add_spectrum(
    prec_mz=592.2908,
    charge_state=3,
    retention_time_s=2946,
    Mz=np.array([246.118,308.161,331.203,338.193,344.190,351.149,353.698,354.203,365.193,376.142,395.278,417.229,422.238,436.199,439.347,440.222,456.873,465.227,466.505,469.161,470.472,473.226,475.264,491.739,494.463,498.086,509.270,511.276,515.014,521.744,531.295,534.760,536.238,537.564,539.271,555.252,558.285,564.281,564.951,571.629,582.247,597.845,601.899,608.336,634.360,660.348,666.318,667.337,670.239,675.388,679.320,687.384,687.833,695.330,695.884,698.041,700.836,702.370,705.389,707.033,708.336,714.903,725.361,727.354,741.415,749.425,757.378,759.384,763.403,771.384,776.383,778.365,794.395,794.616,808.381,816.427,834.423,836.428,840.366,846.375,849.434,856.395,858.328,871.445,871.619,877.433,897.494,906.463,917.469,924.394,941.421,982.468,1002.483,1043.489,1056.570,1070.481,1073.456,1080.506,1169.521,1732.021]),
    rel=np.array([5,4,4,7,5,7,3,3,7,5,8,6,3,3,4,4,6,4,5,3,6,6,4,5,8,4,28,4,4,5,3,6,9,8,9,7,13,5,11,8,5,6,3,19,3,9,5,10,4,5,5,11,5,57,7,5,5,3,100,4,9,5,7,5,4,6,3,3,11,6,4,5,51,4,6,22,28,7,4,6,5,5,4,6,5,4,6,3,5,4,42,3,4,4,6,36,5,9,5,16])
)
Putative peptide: SEDHLIVM[+15.9949]EPVSQFK (confidence 99%)
Precursor mass error: -5.7 ppm
Cleavages seen: 9 of 14
Order not fixed by the main ion series: S1-H4, Q13-K15
Matched peaks:
ion	m/z
y3	422.238
y4	509.270
y5	608.336
y6	705.389
y7	834.423
b4	469.161
b5	582.247
b6	695.330
b7	794.395
b8	941.421
b9	1070.481
y6-H2O	687.384
y6-H2O++	344.190
y7-H2O	816.427
y8-CH4SO	917.469
y13-NH3++	771.384
b7-H2O	776.383
b8-CH4SO	877.433
a6	667.337

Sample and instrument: Digestion enzyme: trypsin. Acquired on timsTOF Pro.